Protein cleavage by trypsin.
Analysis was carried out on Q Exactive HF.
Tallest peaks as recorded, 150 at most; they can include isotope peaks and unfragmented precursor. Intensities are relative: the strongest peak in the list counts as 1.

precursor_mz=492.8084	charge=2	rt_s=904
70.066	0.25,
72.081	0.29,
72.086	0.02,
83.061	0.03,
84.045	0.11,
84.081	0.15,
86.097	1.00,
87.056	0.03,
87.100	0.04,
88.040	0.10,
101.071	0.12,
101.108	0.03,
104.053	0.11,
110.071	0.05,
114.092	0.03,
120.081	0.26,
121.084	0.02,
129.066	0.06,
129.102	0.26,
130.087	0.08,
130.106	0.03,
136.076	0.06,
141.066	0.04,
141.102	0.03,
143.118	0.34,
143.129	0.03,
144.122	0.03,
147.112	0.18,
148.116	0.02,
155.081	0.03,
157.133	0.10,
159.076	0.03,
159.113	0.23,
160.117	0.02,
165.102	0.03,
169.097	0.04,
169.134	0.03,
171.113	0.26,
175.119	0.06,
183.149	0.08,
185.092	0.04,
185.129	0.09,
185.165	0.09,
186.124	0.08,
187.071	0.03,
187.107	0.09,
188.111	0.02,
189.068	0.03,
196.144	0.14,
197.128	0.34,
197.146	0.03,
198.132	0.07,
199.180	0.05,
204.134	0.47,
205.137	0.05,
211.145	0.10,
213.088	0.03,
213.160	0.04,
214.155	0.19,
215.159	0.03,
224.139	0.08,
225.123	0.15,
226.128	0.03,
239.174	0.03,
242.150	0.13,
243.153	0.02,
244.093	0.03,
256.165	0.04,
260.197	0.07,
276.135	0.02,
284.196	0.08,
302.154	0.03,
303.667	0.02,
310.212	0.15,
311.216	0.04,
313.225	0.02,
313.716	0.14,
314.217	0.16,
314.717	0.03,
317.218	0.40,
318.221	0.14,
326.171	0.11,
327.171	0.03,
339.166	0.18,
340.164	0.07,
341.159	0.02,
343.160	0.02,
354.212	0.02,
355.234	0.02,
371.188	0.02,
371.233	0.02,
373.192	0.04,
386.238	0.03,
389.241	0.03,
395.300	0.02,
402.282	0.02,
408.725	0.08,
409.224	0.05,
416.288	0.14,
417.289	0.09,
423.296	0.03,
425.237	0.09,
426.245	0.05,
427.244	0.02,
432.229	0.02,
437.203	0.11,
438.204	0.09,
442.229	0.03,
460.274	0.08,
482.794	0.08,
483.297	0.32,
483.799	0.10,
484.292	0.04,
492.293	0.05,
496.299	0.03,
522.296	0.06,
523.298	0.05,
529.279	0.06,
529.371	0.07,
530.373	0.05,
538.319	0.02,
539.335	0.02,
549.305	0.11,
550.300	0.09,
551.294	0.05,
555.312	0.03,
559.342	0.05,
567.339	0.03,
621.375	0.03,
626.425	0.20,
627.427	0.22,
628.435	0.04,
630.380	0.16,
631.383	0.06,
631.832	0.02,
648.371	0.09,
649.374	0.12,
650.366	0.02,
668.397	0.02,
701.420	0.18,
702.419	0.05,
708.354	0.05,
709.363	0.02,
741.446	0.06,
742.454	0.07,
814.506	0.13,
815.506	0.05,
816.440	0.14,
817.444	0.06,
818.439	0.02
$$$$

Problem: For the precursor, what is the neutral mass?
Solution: The expression (m/z − 1.00728) × 2 evaluates to 983.602 Da.

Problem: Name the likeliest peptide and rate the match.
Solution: AVIAAVAELK - 99%

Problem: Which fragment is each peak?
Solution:
m/z 147.112: y1
m/z 260.197: y2
m/z 389.241: y3
m/z 460.274: y4
m/z 559.342: y5
m/z 630.380: y6
m/z 701.420: y7
m/z 814.506: y8
m/z 171.113: b2
m/z 284.196: b3
m/z 355.234: b4
m/z 129.102: y1-H2O
m/z 130.087: y1-NH3
m/z 371.233: y3-H2O
m/z 143.118: a2
m/z 484.292: p-NH3 2+
m/z 242.150: int AAV
m/z 256.165: int IAA
m/z 72.081: immonium V
m/z 84.045: immonium E-H2O
m/z 84.081: immonium K-NH3
m/z 86.097: immonium L/I
m/z 101.108: immonium K
m/z 87.100: immonium L/I isotope
m/z 130.106: y1-H2O isotope
m/z 144.122: a2 isotope
m/z 148.116: y1 isotope
m/z 243.153: int AAV isotope
m/z 631.383: y6 isotope
m/z 702.419: y7 isotope
m/z 815.506: y8 isotope

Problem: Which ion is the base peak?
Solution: The signal at m/z 86.097 corresponds to immonium L/I, namely the immonium ion of leucine or isoleucine.

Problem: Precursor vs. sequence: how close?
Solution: Error in ppm: +0.7 (calculated m/z 492.8080).

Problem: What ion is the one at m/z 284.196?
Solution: m/z 284.196 represents b3, namely the first 3 residues (AVI), charge 1+.

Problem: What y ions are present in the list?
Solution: y1, y2, y3, y4, y5, y6, y7 and y8.